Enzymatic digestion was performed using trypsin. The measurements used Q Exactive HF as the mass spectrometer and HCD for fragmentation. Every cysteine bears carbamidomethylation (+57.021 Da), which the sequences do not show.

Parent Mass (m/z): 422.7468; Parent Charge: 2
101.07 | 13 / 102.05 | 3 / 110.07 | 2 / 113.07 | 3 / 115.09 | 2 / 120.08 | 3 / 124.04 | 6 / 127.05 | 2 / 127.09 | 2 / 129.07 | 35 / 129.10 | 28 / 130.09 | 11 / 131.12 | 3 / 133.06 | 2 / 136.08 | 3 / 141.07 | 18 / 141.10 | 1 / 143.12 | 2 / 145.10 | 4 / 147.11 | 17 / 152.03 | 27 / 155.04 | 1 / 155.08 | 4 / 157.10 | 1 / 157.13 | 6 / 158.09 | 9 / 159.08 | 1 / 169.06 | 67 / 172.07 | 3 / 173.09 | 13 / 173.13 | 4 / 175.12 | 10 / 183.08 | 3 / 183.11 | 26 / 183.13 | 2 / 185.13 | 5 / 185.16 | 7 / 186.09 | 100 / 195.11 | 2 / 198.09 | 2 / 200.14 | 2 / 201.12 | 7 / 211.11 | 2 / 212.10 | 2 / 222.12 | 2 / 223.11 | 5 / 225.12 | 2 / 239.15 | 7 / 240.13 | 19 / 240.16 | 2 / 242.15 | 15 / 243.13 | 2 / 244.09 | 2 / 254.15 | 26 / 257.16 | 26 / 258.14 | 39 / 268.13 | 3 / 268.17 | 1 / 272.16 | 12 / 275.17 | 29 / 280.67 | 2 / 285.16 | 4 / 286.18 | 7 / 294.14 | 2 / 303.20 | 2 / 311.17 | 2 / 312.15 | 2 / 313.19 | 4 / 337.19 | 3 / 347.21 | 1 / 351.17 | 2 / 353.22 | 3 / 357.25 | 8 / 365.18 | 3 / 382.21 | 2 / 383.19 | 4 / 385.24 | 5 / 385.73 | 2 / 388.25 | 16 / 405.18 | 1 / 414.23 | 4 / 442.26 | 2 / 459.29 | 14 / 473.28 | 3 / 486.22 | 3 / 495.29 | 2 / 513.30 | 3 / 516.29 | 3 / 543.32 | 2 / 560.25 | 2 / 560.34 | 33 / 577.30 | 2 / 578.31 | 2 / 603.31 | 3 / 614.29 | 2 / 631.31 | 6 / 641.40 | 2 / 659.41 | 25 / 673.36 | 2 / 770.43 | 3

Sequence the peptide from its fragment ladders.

The precursor sits at m/z 422.7468 with charge 2+, so the neutral mass is 843.479 Da.

y ladder as read from the C-terminus, with water plus a proton (19.018) as the base:
y1 147.11: +128.09 = K
y2 275.17: +128.06 = Q
y3 388.25: +113.08 = L/I
y4 459.29: +71.04 = A
y5 560.34: +101.05 = T
y6 659.41: +99.07 = V
Taking the last y ion from MH+ leaves 185.08 = a gap consistent with A + N, or G + Q

From a start of one proton (1.007), the b ions read from the N-terminal end:
b2 186.09: +185.08 = a gap consistent with A + N, or G + Q
b3 285.16: +99.07 = V

These singly charged ions give only part of the sequence: (185.08 Da)VTALQK. Each L may be isoleucine.

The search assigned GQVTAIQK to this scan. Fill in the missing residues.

GQ accounts for the 185.08 gap (calc. 185.080).
Its calculated mass is 843.481 Da, and the precursor gives 843.479.

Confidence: 99%
Annotated peaks:
101.07,Imm-Q
129.10,y1-H2O
130.09,y1-NH3
145.10,int(TA-CO)
147.11,y1
155.08,int(TA-H2O)
157.13,int(AI-CO)
158.09,a2
169.06,b2-NH3
173.09,int(TA)
173.13,int(VT-CO)
183.11,int(VT-H2O)
185.13,int(AI)
186.09,b2
201.12,int(VT)
242.15,int(IQ)
257.16,a3
258.14,y2-NH3
268.13,b3-NH3
268.17,int(TAI-H2O)
272.16,y5-NH3++
275.17,y2
280.67,y5++
285.16,b3
286.18,int(TAI)
313.19,int(AIQ)
388.25,y3
414.23,precursor-NH3++
442.26,y4-NH3
459.29,y4
543.32,y5-NH3
560.34,y5
641.40,y6-H2O
659.41,y6
770.43,y7-NH3